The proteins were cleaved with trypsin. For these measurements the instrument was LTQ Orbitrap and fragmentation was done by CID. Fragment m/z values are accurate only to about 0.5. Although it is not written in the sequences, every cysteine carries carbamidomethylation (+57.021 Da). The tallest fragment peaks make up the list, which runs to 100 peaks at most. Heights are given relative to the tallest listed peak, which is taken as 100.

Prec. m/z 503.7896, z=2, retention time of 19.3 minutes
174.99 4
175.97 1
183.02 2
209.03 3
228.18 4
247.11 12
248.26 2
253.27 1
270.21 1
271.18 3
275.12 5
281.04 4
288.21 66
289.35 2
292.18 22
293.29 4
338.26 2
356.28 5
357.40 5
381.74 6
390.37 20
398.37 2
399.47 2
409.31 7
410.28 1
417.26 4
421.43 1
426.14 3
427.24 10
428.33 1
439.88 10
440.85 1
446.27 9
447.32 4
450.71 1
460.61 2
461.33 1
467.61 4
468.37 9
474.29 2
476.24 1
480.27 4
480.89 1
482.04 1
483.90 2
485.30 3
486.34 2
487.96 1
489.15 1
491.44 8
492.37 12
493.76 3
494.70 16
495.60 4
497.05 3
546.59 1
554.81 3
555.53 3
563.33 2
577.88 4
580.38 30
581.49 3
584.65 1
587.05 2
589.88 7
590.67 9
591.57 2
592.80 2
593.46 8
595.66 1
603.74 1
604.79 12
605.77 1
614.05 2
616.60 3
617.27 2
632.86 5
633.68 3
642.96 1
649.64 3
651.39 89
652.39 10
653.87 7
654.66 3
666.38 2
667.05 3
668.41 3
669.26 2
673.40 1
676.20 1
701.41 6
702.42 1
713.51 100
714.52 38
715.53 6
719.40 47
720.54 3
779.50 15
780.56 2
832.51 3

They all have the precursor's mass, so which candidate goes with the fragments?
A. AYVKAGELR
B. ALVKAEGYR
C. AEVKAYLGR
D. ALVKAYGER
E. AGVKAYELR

E - AGVKAYELR.

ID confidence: near certain
Peaks accounted for:
y2: 288.21
y3: 417.26
y4: 580.38
y5: 651.39
y6: 779.50
y6^2: 390.37
y7^2: 439.88
y8^2: 468.37
b3: 228.18
b4: 356.28
b5: 427.24
b7: 719.40
b8: 832.51
y2-NH3: 271.18
b4-H2O: 338.26
b5-H2O: 409.31
b7-H2O: 701.41
precursor-H2O^2: 494.70
b5 iso1: 428.33
y4 iso1: 581.49
y5 iso1: 652.39
b7 iso1: 720.54
y6 iso1: 780.56